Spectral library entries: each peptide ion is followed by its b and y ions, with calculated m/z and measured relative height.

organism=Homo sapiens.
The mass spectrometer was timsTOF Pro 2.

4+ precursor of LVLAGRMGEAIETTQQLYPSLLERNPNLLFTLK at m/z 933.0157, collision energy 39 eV
397.281 / 363 "b4"
556.318 / 325 "b11²⁺"
620.840 / 443 "b12²⁺"
671.363 / 523 "b13²⁺"
729.427 / 495 "y12²⁺"
785.917 / 755 "b15²⁺"
849.946 / 401 "b16²⁺"
878.012 / 1000 "y15²⁺"
906.488 / 476 "b17²⁺"
927.508 / 274 "b9"
959.543 / 434 "y16²⁺"
988.020 / 340 "b18²⁺"
998.545 / 99 "b10"
1016.086 / 698 "y17²⁺"
1080.062 / 599 "b20²⁺"
1080.115 / 335 "y18²⁺"
1111.629 / 260 "b11"
1136.604 / 401 "b21²⁺"
1144.144 / 585 "y19²⁺"
1194.668 / 476 "y20²⁺"
1240.672 / 340 "b12"
1245.192 / 288 "y21²⁺"
1309.713 / 458 "y22²⁺"
1341.719 / 94 "b13"
1442.767 / 113 "b14"
1698.884 / 52 "b16"

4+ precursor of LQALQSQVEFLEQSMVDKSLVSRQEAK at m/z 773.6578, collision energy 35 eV
242.150 / 1000 "b2"
313.187 / 512 "b3"
426.271 / 374 "b4"
554.330 / 222 "b5"
630.849 / 207 "y11²⁺"
631.352 / 158 "y5"
641.362 / 517 "b6"
718.384 / 310 "y6"
745.903 / 621 "y13²⁺"
769.420 / 217 "b7"
789.419 / 409 "y14²⁺"
853.449 / 611 "y15²⁺"
868.489 / 419 "b8"
917.970 / 616 "y16²⁺"
974.512 / 562 "y17²⁺"
997.531 / 246 "b9"
1048.046 / 330 "y18²⁺"
1112.568 / 438 "y19²⁺"
1144.600 / 44 "b10"
1145.664 / 443 "y10"
1162.102 / 365 "y20²⁺"
1269.647 / 586 "y22²⁺"
1333.676 / 246 "y23²⁺"

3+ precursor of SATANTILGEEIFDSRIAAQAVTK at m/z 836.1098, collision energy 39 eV
260.124 / 209 "b3"
331.161 / 105 "b4"
445.204 / 240 "b5"
522.812 / 343 "y10²⁺"
546.252 / 220 "b6"
580.325 / 138 "y11²⁺"
617.362 / 222 "y6"
653.859 / 209 "y12²⁺"
659.336 / 298 "b7"
710.401 / 60 "y13²⁺"
772.420 / 53 "b8"
774.923 / 133 "y14²⁺"
839.444 / 197 "y15²⁺"
867.955 / 794 "y16²⁺"
924.497 / 1000 "y17²⁺"
981.002 / 125 "b19²⁺"
981.039 / 388 "y18²⁺"
1031.563 / 228 "y19²⁺"
1044.616 / 238 "y10"
1080.550 / 287 "b21²⁺"
1088.584 / 300 "y20²⁺"
1124.103 / 138 "y21²⁺"
1159.643 / 133 "y11"
1174.626 / 216 "y22²⁺"
1306.711 / 140 "y12"
1462.706 / 76 "b14"

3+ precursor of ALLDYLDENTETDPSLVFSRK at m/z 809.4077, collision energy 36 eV
413.239 / 371 "b4"
467.279 / 371 "y8²⁺"
524.793 / 288 "y9²⁺"
575.317 / 479 "y10²⁺"
576.303 / 408 "b5"
636.383 / 296 "y5"
639.838 / 358 "y11²⁺"
689.387 / 188 "b6"
811.905 / 254 "y14²⁺"
836.499 / 221 "y7"
869.418 / 571 "y15²⁺"
925.960 / 600 "y16²⁺"
933.552 / 283 "y8"
1007.492 / 542 "y17²⁺"
1048.579 / 108 "y9"
1065.005 / 1000 "y18²⁺"
1121.547 / 513 "y19²⁺"
1149.626 / 213 "y10"
1379.717 / 404 "y12"

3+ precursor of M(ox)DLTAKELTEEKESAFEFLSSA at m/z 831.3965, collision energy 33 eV
264.119 / 957 "y3"
376.154 / 476 "b3"
377.203 / 286 "y4"
477.201 / 341 "b4"
510.258 / 622 "b9²⁺"
524.271 / 611 "y5"
548.238 / 579 "b5"
608.298 / 406 "y11²⁺"
653.314 / 497 "y6"
800.383 / 384 "y7"
811.385 / 805 "b14²⁺"
871.420 / 297 "y8"
908.928 / 438 "y16²⁺"
920.438 / 611 "b16²⁺"
984.959 / 605 "b17²⁺"
1058.493 / 930 "b18²⁺"
1059.018 / 1000 "y19²⁺"
1115.035 / 962 "b19²⁺"
1115.560 / 605 "y20²⁺"
1148.550 / 497 "b10"
1158.551 / 330 "b20²⁺"
1277.593 / 270 "b11"
1344.632 / 119 "y12"
1534.730 / 249 "b13"

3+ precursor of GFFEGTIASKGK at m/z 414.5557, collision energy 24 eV
419.261 / 887 "y4"
490.298 / 608 "y5"
603.382 / 711 "y6"
761.452 / 629 "y8"
890.494 / 1000 "y9"

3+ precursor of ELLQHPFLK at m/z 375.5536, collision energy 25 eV
252.663 / 700 "y4²⁺"
260.197 / 577 "y2"
407.265 / 647 "y3"
441.763 / 429 "y7²⁺"
504.318 / 1000 "y4"
641.377 / 888 "y5"
769.436 / 359 "y6"

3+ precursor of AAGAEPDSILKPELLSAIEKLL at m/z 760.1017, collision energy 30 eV
200.103 / 479 "b3"
400.183 / 304 "b5"
497.235 / 392 "b6"
502.324 / 383 "y4"
615.408 / 217 "y5"
686.445 / 342 "y6"
699.294 / 363 "b8"
753.414 / 1000 "b15²⁺"
790.505 / 204 "y14²⁺"
886.561 / 254 "y8"
888.991 / 333 "b18²⁺"
891.535 / 413 "y16²⁺"
925.463 / 221 "b10"
940.061 / 621 "y17²⁺"
1004.582 / 383 "y18²⁺"
1040.101 / 525 "y19²⁺"
1068.612 / 371 "y20²⁺"

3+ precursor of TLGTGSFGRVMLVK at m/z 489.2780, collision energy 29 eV
246.181 / 503 "y2"
359.265 / 554 "y3"
401.752 / 682 "y7²⁺"
488.764 / 669 "b10²⁺"
518.802 / 1000 "y9²⁺"
547.313 / 497 "y10²⁺"
597.837 / 567 "y11²⁺"
626.348 / 745 "y12²⁺"
682.890 / 229 "y13²⁺"
745.475 / 675 "y6"
1036.597 / 439 "y9"
1093.619 / 478 "y10"
1107.562 / 153 "b11"

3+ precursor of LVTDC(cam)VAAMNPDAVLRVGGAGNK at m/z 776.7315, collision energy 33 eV
213.160 / 307 "b2"
314.207 / 183 "b3"
429.234 / 258 "b4"
446.236 / 265 "y5"
521.312 / 333 "y11²⁺"
589.265 / 359 "b5"
602.326 / 255 "y7"
627.352 / 562 "y13²⁺"
684.373 / 784 "y14²⁺"
688.333 / 124 "b6"
749.893 / 327 "y15²⁺"
758.427 / 323 "y8"
759.371 / 340 "b7"
785.412 / 693 "y16²⁺"
820.930 / 1000 "y17²⁺"
830.408 / 183 "b8"
870.465 / 471 "y18²⁺"
871.511 / 235 "y9"
941.979 / 274 "b18²⁺"
950.480 / 369 "y19²⁺"
961.448 / 330 "b9"
970.579 / 203 "y10"
1007.993 / 346 "y20²⁺"
1058.517 / 990 "y21²⁺"
1075.491 / 294 "b10"
1108.052 / 431 "y22²⁺"
1253.696 / 141 "y13"
1367.739 / 222 "y14"
1569.817 / 183 "y16"

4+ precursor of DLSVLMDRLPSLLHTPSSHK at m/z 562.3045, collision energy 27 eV
229.118 / 199 "b2"
397.201 / 490 "y7²⁺"
453.743 / 377 "y8²⁺"
510.285 / 51 "y9²⁺"
553.801 / 1000 "y10²⁺"
555.289 / 428 "y5"
602.328 / 587 "y11²⁺"
656.336 / 658 "y6"
658.870 / 515 "y12²⁺"
793.395 / 260 "y7"
906.479 / 240 "y8"
916.496 / 668 "y16²⁺"

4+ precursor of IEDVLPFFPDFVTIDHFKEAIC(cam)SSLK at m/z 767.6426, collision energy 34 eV
358.161 / 170 "b3"
457.229 / 738 "b4"
570.313 / 197 "b5"
591.813 / 39 "y10²⁺"
667.366 / 367 "b6"
774.398 / 432 "y13²⁺"
778.413 / 223 "y7"
814.435 / 306 "b7"
824.922 / 389 "y14²⁺"
874.456 / 415 "y15²⁺"
907.455 / 280 "y8"
947.990 / 402 "y16²⁺"
961.503 / 450 "b8"
1035.550 / 162 "y9"
1054.030 / 1000 "y18²⁺"
1127.564 / 140 "y19²⁺"
1182.619 / 183 "y10"
1249.625 / 524 "y21²⁺"

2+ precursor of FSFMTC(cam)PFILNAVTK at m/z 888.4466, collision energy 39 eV
235.108 / 719 "b2"
347.229 / 683 "y3"
382.176 / 575 "b3"
418.266 / 317 "y4"
513.217 / 802 "b4"
532.309 / 868 "y5"
614.264 / 311 "b5"
645.393 / 503 "y6"
758.477 / 270 "y7"
774.295 / 174 "b6"
905.545 / 479 "y8"
1002.598 / 1000 "y9"
1018.416 / 617 "b8"
1131.500 / 287 "b9"
1162.629 / 611 "y10"
1244.584 / 251 "b10"
1263.677 / 359 "y11"
1394.717 / 359 "y12"
1429.664 / 204 "b12"
1541.786 / 66 "y13"